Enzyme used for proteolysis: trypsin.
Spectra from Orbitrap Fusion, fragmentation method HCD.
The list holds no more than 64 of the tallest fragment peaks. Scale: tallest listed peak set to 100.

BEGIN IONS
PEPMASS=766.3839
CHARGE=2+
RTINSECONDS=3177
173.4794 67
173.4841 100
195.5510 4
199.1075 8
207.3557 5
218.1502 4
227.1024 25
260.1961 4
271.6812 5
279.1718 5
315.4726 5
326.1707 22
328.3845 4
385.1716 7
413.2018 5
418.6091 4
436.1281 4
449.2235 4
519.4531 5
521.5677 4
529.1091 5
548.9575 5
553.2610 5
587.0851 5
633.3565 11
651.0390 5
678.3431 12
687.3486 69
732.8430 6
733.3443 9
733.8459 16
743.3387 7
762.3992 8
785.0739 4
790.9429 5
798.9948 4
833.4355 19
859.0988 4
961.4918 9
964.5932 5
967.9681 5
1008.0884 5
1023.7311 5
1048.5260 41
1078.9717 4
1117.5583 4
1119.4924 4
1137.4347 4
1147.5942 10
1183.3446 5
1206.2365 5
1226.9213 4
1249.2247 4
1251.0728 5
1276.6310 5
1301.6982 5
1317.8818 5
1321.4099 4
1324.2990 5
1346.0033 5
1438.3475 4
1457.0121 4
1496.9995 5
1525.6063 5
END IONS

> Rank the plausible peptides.
  SAPEVSQAESSAGALK (confidence 99%)

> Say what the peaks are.
687.3486	y14++
1048.5260	y11
326.1707	internal PEV
833.4355	y9
678.3431	y14-H2O++
633.3565	y7
1147.5942	y12
961.4918	y10
762.3992	y8
385.1716	b4
1276.6310	y13
413.2018	internal PEVS
553.2610	b6-H2O
260.1961	y2

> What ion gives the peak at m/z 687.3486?
m/z 687.3486: y14++, the last 14 residues (PEVSQAESSAGALK), charge 2+.

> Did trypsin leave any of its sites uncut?
No missed cleavages.